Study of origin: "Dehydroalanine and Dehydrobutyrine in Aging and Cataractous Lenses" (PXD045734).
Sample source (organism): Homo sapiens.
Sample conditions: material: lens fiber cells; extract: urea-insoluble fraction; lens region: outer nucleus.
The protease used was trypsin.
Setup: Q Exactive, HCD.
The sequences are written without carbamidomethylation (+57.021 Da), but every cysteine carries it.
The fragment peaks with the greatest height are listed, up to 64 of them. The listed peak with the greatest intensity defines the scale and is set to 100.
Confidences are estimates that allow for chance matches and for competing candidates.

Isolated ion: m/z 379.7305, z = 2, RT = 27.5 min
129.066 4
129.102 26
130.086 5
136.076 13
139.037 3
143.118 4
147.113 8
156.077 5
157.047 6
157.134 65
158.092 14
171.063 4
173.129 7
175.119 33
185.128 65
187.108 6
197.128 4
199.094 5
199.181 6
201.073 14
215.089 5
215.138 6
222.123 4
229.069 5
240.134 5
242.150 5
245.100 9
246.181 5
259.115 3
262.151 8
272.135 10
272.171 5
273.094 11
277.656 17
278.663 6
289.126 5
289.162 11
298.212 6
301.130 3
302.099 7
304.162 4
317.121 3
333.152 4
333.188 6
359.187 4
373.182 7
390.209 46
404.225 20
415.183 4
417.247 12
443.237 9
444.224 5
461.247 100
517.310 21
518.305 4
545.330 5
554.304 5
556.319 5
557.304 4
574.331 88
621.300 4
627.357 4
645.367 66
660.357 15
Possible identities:
* IAIATGGR (prob. 0.85)
* LAIAQSR (prob. 0.10)
The fragments do not clearly separate these candidates.
Precursor mass error: +2.4 ppm | Bond coverage: 6 of 7 | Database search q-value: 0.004 | Organism: Homo sapiens | Stretches of unproven order: none
Annotated peaks for the first candidate: 157.134 -> a2; 158.092 -> y1-NH3; 175.119 -> y1; 185.128 -> b2; 222.123 -> y5-H2O^2+; 272.135 -> y3-NH3; 278.663 -> y6-H2O^2+; 289.162 -> y3; 298.212 -> b3; 373.182 -> y4-NH3; 390.209 -> y4; 443.237 -> y5-H2O; 444.224 -> y5-NH3; 461.247 -> y5; 556.319 -> y6-H2O; 557.304 -> y6-NH3; 574.331 -> y6; 627.357 -> y7-H2O; 645.367 -> y7